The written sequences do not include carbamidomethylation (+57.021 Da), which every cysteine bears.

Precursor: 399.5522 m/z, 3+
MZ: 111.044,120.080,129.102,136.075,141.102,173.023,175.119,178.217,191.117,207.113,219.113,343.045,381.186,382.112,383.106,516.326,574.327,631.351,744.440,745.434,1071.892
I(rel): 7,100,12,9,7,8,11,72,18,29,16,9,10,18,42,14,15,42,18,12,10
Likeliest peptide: FASFIDK(gg)VR (prob. 99%)
Mods: a diglycine remnant of ubiquitin on K7
Elemental formula: C55H85N15O15
Monoisotopic mass: 1195.6350 Da
Intensity explained: 46%
Bonds covered: 5 of 8
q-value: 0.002
Precursor neutral mass: 1195.635 Da
Order not fixed by the main ion series: F1-A2, S3-F4, K7-V8
Peak assignments:
120.080,imm(F)
175.119,y(1)
191.117,a(2)
219.113,b(2)
516.326,y(3)
631.351,y(4)
744.440,y(5)

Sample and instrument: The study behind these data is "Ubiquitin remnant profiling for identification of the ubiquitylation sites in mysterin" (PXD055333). Sample source (organism): Homo sapiens. Sample details: strain: HEK293T; material: cells; genotype: mysterin RING finger and RZ finger mutant (H4014N/H4509A) overexpression; extract: K-ε-GG ubiquitin remnant peptide enrichment. Digestion enzyme: trypsin. Acquisition details: instrument Orbitrap Fusion Lumos, fragmentation HCD.